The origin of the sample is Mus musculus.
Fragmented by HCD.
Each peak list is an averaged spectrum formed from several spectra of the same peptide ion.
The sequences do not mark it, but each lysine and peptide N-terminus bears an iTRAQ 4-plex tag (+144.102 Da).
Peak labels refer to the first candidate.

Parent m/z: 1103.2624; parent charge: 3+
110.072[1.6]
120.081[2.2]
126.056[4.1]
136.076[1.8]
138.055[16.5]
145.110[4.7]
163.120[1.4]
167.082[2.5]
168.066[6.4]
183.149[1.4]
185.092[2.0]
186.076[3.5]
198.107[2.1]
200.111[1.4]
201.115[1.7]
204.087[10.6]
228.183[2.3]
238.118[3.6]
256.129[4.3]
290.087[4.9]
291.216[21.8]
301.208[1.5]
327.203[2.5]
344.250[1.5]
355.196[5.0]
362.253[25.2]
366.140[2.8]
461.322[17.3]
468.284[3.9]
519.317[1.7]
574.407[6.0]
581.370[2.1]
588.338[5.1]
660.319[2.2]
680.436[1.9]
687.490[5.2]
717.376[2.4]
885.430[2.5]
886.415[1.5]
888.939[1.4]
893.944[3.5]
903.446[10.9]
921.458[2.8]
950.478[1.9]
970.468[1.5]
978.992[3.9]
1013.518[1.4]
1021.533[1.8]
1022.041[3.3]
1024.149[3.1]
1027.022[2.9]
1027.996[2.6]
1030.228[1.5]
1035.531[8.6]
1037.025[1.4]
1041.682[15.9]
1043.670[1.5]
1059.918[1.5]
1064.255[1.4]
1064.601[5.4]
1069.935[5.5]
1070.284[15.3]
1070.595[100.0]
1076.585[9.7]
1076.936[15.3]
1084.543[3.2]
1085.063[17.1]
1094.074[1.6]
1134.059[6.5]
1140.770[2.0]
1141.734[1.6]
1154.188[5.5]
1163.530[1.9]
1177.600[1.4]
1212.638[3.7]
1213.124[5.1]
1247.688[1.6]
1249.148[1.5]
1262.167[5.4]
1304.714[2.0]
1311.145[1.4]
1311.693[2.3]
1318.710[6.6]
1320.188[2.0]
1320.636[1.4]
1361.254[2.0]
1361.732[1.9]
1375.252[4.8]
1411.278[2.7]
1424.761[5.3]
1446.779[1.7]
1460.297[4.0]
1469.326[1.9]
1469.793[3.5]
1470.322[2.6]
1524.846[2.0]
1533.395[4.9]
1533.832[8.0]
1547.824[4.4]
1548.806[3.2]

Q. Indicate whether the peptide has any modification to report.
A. Yes, this peptide carries phosphorylation on S4.

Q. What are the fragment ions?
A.
120.081,immonium F
145.110,cleaved tag
167.082,PS-H2O internal
185.092,PS internal
238.118,PSA-H2O internal
256.129,PSA internal
291.216,y1
301.208,b1
344.250,y5++
355.196,VPSA internal
362.253,y2
461.322,y3
468.284,PSAVL internal
519.317,b3
574.407,y4
581.370,PSAVLI internal
588.338,b4-H3PO4
660.319,b10-H3PO4++
687.490,y5
717.376,b5-H3PO4
893.944,b14-H3PO4++
903.446,b7-H3PO4
950.478,b15-H3PO4++
978.992,b16-H3PO4++
1024.149,y18++
1027.996,b16++
1035.531,b17-H3PO4++
1041.682,y9
1070.595,p-H3PO4+++
1084.543,b17++
1085.063,b18-H3PO4++
1134.059,b18++
1140.770,y10
1154.188,y20++
1163.530,b9-H3PO4
1212.638,b21-H3PO4++
1213.124,b21-H3PO4++ iso1
1262.167,b22-H3PO4++
1311.145,b22++
1318.710,b23-H3PO4++
1375.252,b24-H3PO4++
1424.761,b25-H3PO4++
1460.297,b26-H3PO4++

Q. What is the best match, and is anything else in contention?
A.
  RAFS[+79.9663]EADMERPLQELGLVPSAVLIVAK | 0.99